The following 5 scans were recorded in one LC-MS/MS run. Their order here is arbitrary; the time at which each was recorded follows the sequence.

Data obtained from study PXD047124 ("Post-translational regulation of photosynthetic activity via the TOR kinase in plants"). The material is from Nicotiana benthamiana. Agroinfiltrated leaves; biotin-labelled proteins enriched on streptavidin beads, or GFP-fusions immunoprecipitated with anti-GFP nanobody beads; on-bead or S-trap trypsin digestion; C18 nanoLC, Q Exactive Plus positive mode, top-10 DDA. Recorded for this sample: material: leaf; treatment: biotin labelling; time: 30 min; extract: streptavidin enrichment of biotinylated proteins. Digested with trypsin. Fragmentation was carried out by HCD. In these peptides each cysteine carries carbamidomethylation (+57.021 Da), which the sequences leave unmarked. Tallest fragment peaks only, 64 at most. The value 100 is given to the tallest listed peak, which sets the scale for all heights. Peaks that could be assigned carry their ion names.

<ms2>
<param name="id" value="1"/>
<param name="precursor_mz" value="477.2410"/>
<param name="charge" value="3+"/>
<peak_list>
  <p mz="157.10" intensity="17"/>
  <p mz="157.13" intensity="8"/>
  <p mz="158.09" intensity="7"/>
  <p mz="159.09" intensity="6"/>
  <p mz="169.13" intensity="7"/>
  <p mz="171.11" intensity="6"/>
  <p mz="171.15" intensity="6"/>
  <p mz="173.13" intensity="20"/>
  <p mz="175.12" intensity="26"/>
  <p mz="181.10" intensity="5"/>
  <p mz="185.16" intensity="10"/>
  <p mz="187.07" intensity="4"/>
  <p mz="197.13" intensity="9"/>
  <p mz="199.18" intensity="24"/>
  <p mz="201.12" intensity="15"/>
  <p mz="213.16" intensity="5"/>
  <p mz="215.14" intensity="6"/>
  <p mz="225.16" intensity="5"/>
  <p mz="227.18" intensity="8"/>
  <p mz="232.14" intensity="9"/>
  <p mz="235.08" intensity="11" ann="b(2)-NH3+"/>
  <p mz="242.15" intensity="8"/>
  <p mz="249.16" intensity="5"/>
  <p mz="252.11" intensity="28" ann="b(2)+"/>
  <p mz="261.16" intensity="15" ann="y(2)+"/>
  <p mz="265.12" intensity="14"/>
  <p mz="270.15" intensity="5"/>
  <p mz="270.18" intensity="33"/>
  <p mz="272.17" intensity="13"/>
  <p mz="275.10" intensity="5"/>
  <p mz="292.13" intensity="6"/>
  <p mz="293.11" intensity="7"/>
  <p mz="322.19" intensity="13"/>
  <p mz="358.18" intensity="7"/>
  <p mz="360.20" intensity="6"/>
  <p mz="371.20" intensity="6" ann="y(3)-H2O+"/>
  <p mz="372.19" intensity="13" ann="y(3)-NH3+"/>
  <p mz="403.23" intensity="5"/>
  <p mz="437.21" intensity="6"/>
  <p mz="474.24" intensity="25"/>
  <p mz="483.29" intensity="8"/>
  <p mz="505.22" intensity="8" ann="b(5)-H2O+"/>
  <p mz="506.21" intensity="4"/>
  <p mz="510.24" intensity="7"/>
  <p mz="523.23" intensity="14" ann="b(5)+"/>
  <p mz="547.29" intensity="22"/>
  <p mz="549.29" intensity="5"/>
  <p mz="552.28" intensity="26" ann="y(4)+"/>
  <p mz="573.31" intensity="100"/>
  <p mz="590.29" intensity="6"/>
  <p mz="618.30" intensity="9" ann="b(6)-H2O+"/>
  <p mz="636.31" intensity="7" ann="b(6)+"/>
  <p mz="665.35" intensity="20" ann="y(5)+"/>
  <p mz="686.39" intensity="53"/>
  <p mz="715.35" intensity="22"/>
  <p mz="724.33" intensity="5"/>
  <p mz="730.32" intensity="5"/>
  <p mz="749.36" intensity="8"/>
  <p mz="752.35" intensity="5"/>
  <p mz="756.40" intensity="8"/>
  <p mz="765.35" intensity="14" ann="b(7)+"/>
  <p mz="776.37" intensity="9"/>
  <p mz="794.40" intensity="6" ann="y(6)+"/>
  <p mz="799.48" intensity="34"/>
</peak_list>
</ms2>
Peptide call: NHPSSLEIYQNK
Assignment confidence: confident
Recorded at 18.7 min

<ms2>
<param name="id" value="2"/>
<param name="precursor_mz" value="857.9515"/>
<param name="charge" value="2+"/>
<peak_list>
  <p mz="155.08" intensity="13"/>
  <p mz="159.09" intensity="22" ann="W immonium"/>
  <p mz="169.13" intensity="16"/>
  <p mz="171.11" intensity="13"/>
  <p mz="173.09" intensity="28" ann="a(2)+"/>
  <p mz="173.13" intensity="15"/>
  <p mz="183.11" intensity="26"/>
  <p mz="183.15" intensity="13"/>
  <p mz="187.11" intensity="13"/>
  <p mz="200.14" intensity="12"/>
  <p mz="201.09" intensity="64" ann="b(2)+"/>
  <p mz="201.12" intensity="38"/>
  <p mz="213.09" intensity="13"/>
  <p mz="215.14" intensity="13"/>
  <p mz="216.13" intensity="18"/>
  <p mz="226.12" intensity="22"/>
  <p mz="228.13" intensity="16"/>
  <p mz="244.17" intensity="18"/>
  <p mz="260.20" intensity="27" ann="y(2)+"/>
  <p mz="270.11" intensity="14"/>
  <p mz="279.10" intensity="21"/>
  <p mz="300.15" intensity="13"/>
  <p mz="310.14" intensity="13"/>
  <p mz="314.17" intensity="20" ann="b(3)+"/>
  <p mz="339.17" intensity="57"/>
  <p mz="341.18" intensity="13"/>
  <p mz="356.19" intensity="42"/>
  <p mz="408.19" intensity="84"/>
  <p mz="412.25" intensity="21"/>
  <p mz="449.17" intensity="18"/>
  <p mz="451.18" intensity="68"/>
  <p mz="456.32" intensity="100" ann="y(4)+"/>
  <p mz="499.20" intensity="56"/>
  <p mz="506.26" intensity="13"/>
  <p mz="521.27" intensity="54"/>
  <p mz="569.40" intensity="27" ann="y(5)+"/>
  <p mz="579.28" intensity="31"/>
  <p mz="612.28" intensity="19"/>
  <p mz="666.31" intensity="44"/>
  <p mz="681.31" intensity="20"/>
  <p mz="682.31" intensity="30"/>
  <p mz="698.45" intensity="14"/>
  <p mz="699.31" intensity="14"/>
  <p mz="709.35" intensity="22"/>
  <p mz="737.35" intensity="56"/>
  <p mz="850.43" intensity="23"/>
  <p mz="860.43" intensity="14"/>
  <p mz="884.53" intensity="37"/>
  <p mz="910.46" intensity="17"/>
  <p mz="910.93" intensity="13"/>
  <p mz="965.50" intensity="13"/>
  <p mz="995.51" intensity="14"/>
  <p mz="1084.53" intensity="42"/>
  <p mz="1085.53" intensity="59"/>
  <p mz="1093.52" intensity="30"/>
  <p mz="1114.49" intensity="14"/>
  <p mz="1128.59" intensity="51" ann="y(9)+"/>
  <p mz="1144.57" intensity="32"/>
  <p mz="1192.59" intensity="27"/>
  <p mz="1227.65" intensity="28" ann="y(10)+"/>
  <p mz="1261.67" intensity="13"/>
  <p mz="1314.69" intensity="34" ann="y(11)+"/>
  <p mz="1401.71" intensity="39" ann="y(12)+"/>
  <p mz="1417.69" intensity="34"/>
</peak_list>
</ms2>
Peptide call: AEISSVDEWELPVLK
Assignment confidence: fairly confident
Could also be: AELSSVDEWELPVLK, doubtful
Recorded at 41.8 min

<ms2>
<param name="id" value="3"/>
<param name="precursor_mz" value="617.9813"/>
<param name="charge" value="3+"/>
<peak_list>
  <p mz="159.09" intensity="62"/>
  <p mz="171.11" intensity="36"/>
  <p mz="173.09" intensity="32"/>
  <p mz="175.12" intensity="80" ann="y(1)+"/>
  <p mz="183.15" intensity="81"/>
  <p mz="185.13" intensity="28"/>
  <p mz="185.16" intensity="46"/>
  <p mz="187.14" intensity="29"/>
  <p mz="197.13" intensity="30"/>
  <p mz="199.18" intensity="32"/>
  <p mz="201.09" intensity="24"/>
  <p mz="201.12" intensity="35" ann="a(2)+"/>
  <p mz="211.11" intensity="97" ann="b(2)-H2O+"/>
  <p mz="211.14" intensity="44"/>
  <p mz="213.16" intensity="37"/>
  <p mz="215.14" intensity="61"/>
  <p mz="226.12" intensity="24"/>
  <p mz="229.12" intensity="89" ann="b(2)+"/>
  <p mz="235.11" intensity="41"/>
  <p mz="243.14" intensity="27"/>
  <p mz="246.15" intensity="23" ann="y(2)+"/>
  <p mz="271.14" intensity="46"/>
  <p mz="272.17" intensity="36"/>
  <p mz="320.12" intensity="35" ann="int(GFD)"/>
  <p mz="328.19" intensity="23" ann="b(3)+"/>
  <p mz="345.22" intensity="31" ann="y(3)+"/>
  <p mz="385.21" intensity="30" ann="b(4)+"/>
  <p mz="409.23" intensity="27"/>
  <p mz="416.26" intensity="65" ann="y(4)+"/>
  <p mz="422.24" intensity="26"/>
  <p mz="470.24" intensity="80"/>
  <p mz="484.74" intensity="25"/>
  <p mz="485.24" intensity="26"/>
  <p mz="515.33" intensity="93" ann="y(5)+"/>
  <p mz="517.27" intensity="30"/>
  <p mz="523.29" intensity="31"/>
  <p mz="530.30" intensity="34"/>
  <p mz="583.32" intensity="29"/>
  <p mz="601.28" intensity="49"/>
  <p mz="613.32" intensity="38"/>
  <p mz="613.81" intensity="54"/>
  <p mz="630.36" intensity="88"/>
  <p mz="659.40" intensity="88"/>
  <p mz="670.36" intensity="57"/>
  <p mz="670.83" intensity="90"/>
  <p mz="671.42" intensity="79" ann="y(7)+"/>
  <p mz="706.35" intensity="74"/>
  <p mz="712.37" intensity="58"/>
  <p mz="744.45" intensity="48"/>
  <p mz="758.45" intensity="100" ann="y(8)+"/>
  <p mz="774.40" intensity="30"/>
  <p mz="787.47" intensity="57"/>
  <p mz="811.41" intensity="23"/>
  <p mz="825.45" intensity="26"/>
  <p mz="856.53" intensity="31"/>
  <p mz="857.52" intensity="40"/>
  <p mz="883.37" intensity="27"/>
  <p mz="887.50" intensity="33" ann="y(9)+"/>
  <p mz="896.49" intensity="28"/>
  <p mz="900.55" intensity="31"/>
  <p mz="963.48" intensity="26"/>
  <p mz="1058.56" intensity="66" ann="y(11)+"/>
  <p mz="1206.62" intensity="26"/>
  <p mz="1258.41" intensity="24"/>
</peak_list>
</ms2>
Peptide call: [+42.0106]-SVVGFDFGNESGVVAVAR
Assignment confidence: confident
Recorded at 46.4 min

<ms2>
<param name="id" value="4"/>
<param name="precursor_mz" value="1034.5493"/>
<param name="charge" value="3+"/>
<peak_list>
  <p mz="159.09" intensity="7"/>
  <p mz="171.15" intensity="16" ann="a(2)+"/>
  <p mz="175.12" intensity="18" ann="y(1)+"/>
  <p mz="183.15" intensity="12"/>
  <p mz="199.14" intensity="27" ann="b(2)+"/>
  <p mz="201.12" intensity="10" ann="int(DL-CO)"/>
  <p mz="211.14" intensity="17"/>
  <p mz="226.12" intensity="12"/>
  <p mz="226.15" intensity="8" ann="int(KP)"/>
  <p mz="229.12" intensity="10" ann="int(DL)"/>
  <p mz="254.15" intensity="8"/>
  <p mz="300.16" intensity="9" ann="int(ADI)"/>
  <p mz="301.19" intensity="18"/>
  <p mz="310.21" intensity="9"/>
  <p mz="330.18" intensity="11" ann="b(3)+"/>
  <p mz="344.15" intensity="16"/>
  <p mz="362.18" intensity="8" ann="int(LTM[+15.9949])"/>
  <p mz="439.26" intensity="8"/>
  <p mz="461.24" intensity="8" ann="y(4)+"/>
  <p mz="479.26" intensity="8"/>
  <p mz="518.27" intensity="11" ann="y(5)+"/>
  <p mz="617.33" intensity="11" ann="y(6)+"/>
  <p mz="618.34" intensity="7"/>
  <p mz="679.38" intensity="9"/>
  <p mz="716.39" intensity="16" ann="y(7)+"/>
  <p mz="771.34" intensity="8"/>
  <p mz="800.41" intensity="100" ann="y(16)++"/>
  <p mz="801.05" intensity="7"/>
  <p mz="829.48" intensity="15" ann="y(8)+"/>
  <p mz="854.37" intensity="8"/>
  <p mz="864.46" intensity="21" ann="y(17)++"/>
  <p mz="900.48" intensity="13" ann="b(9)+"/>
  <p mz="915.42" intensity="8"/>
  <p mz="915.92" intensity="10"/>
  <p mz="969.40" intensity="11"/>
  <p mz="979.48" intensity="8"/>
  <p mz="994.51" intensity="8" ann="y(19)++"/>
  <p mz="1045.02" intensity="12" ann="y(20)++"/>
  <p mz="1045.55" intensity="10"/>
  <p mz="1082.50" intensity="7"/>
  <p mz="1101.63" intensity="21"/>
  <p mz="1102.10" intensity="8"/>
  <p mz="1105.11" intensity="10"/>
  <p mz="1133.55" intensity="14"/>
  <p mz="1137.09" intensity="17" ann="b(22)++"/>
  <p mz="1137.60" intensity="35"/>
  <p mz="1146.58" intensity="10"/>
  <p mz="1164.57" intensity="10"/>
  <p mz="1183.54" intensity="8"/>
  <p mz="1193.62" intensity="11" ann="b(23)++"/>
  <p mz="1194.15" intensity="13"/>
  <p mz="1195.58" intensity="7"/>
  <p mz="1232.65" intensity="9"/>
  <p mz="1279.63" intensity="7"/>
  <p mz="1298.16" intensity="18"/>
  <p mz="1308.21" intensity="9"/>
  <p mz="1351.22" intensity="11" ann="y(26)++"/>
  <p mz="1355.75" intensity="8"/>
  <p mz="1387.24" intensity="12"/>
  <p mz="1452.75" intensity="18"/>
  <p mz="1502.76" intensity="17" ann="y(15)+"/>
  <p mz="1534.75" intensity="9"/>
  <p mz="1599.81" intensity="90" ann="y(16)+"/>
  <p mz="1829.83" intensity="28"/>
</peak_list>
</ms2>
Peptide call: VVMASDLLALTM[+15.9949]LKPPGEFGADIVVGSAQR
Assignment confidence: confident
Recorded at 49.8 min

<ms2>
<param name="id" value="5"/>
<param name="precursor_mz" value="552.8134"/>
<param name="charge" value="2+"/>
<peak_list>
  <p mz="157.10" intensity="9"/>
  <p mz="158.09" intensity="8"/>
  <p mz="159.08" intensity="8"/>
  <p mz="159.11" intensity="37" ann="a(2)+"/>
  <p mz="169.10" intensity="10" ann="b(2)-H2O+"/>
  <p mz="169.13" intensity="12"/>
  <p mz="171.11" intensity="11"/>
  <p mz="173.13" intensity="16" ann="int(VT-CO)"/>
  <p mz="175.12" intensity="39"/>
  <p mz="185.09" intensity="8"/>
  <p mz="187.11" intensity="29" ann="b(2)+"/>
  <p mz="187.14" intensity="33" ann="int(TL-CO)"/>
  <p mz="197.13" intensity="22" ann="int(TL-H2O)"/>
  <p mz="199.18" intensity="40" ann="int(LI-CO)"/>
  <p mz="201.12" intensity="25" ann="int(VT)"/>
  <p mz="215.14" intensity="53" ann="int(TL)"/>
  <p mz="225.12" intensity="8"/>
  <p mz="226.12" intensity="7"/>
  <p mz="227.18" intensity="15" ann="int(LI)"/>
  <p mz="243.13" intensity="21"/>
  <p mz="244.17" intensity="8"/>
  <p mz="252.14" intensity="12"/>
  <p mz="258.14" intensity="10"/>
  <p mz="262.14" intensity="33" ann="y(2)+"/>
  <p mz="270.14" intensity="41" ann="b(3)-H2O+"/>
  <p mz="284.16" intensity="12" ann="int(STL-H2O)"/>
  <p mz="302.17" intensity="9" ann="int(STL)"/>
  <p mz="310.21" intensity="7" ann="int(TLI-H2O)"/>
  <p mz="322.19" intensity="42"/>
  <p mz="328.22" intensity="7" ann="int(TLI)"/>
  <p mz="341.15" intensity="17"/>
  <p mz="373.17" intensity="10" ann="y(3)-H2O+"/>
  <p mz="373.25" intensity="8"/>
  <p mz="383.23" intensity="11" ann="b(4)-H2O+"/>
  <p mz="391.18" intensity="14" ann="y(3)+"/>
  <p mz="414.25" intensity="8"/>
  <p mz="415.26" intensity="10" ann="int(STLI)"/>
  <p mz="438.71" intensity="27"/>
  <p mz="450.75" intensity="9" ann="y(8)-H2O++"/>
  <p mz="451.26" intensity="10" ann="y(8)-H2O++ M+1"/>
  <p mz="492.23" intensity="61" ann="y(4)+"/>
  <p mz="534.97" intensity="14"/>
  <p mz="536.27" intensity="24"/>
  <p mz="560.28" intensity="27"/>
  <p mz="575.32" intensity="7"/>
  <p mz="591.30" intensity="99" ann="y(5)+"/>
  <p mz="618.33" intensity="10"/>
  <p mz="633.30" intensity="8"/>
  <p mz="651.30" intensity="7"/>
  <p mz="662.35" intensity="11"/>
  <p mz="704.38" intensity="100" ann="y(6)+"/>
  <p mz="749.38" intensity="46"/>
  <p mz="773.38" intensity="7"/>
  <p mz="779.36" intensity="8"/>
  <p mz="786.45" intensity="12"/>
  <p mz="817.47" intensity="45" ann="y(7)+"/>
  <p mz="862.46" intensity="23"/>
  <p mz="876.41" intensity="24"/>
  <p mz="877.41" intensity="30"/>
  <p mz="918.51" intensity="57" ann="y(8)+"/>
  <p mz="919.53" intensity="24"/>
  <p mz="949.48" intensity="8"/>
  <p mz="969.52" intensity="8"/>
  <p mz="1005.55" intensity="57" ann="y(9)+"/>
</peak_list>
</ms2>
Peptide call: VSTLIVTEDK
Assignment confidence: confident
Recorded at 20.0 min